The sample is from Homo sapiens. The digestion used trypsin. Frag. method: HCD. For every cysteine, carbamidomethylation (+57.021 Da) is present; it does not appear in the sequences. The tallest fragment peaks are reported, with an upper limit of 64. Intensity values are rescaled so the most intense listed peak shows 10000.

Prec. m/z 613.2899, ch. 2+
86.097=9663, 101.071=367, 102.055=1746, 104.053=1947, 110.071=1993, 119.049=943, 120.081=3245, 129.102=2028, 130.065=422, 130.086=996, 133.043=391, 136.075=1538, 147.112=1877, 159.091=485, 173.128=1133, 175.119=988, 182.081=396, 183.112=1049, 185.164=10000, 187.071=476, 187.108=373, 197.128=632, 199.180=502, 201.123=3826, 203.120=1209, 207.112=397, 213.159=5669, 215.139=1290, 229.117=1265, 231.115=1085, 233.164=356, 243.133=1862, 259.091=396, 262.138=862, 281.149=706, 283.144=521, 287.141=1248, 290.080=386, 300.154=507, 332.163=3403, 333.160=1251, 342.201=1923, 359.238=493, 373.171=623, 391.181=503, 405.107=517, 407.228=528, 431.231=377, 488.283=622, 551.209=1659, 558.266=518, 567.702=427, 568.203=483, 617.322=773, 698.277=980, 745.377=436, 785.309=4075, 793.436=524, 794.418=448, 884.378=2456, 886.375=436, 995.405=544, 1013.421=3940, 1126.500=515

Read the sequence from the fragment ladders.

The precursor appears at m/z 613.2899 with charge 2+; its neutral mass is 1224.565 Da.

Series: y; read from: C-terminus; start: water plus a proton (19.018):
y1 147.112: +128.094 = K
y2 262.138: +115.026 = D
y3 391.181: +129.043 = E
y4 551.209: +160.028 = C(+57.02)
y5 698.277: +147.068 = F
y6 785.309: +87.032 = S
y7 884.378: +99.069 = V
y8 1013.421: +129.043 = E
y9 1126.500: +113.079 = L/I
MH+ minus the last y ion: 99.07 = V

b-ion ladder, read starting at the N-terminus, from a single proton (1.007):
b2 213.159: +212.152 = a gap, perhaps L/I + V
b3 342.201: +129.042 = E

VLEVSFCEDK matches; calculated mass 1224.570 Da. The masses do not tell L from I, so that choice is not read from the ladders.

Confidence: near certain
Marked peaks: 185.16 a2, 86.10 imm(L/I), 213.16 b2, 785.31 y6, 1013.42 y8, 201.12 internal EV-CO, 120.08 imm(F), 884.38 y7, 129.10 y1-H2O, 342.20 b3, 147.11 y1, 243.13 internal LE, 102.06 imm(E), 551.21 y4, 215.14 internal LE-CO, 229.12 internal EV, 130.09 y1-NH3, 698.28 y5, 262.14 y2, 373.17 y3-H2O, 995.41 y8-H2O, 405.11 internal CED, 1126.50 y9, 391.18 y3, 133.04 imm(C(cam)), 290.08 internal CE, 187.11 internal VS